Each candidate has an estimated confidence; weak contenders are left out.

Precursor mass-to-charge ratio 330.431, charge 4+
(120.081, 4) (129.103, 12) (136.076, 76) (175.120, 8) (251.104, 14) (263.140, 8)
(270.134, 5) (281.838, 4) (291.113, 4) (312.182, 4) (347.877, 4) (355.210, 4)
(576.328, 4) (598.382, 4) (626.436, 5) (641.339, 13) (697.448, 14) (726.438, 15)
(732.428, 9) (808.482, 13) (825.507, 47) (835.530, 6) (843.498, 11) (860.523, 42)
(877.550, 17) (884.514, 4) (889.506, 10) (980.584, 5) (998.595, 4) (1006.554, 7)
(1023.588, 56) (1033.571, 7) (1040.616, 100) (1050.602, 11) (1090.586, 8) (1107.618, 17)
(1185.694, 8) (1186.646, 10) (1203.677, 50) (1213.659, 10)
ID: DYYKRYRVR - confident, 99%
Modifications: none
Chemical formula: C60H91N19O15
Theoretical neutral mass: 1317.6942 Da
Protein: RNA-binding protein 4B (RBM4B, Q9BQ04)
Neutral mass: 1317.695 Da
Order not fixed by the main ion series: K4-V8
Interpreted peaks:
| m/z | ion |
|---|---|
| 136.076 | Y immonium |
| 175.120 | y1 |
| 251.104 | a2 |
| 576.328 | y4-NH3 |
| 732.428 | y5-NH3 |
| 860.523 | y6-NH3 |
| 877.550 | y6 |
| 1023.588 | y7-NH3 |
| 1040.616 | y7 |
| 1186.646 | y8-NH3 |
| 1203.677 | y8 |

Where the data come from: Sample species: Homo sapiens. Conditions of this sample: material: lung tumor tissue; clinical group: non-small cell lung carcinoma; extract: MHC class I immunoprecipitation (W6/32), eluted peptides. No protease was added before measurement. The instrument was orbitrap.